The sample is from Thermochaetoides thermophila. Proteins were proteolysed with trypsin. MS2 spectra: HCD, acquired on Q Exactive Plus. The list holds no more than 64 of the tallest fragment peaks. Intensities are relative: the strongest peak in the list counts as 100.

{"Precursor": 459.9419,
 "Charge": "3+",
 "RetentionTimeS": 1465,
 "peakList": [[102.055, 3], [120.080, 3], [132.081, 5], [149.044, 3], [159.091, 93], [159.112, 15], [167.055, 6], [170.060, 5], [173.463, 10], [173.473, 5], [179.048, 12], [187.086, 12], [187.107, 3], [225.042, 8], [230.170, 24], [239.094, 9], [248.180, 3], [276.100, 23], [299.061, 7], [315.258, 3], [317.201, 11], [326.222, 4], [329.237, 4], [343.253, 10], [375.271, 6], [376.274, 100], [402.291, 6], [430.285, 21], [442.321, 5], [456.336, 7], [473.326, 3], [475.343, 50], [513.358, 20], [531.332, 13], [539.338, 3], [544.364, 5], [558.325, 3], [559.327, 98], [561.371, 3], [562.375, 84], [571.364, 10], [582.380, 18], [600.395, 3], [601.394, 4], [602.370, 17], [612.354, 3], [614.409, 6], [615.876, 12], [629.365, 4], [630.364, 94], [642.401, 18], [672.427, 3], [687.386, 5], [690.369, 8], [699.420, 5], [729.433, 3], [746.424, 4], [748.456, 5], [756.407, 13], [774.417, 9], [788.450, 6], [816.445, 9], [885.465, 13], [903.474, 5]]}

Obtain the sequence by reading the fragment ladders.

Neutral mass 1376.804 Da (precursor m/z 459.9419, 3+).

y fragments, read from the C-terminus, starting with one water and one proton (19.018):
y1 376.274: +357.256 = K(+229.16)
y2 475.343: +99.069 = V
y3 562.375: +87.032 = S
y4 748.456: +186.081 = W
From the end of the y ladder to the whole peptide (MH+): 629.36 = a gap, not read here

The b-ion series, read from the N-terminus, with a start of 1.007 (one proton):
b1 317.201: +316.194 = S with the terminal +229.16
b2 430.285: +113.084 = L/I
b3 559.327: +129.042 = E
b4 630.364: +71.037 = A
b5 816.445: +186.081 = W
b6 903.474: +87.029 = S
(MH+ - H2O) less the final b ion: 456.33 = maybe K(+229.16) + V; order not shown

We match the spectrum to [TMT6plex]-SLEAWSVK[TMT6plex], calculated mass 1376.807 Da. The mass differences alone cannot distinguish L from I.

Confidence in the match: confident, 99%
Annotation: y1+ = 376.274, y2+ = 475.343, y3+ = 562.375, y4+ = 748.456, b1+ = 317.201, b2+ = 430.285, b3+ = 559.327, b4+ = 630.364, b5+ = 816.445, b6+ = 903.474, y3-H2O+ = 544.364, b4-H2O+ = 612.354, b6-H2O+ = 885.465, a2+ = 402.291, a3+ = 531.332, a4+ = 602.370, a5+ = 788.450, internal-SV-CO = 159.112, internal-SV = 187.107, imm(E) = 102.055, imm(W) = 159.091, tag ion = 230.170